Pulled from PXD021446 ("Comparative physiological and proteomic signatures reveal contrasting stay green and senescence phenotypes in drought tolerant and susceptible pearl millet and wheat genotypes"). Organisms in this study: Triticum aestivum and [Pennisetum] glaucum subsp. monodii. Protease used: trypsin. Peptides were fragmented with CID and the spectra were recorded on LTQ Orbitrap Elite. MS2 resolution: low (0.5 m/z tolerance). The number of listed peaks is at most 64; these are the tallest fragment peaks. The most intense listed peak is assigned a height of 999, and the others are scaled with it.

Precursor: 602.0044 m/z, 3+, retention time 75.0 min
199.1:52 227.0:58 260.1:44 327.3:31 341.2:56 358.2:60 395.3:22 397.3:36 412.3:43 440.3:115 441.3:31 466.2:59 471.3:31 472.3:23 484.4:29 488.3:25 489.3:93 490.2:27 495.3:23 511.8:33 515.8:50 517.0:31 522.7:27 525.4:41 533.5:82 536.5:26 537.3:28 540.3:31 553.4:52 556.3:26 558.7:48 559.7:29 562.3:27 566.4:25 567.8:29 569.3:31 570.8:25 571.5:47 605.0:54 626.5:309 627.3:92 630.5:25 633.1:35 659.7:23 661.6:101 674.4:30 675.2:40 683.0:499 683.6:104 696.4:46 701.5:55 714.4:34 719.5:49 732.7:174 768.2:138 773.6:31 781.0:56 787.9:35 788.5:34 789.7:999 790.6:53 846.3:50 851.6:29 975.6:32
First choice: IINVIGEPIDHK[+43.0058]GDIK
How sure: 0.70
Next best: IINVIGEPIDHKGDIK[+43.0058] - 0.10
Precursor neutral mass: 1802.991 Da
Interpreted peaks for the first candidate: 260.1 -> y2; 533.5 -> y9^2+; 626.5 -> y11^2+; 683.0 -> y12^2+; 732.7 -> y13^2+; 789.7 -> y14^2+; 227.0 -> b2; 341.2 -> b3; 440.3 -> b4; 553.4 -> b5; 441.3 -> b4 iso1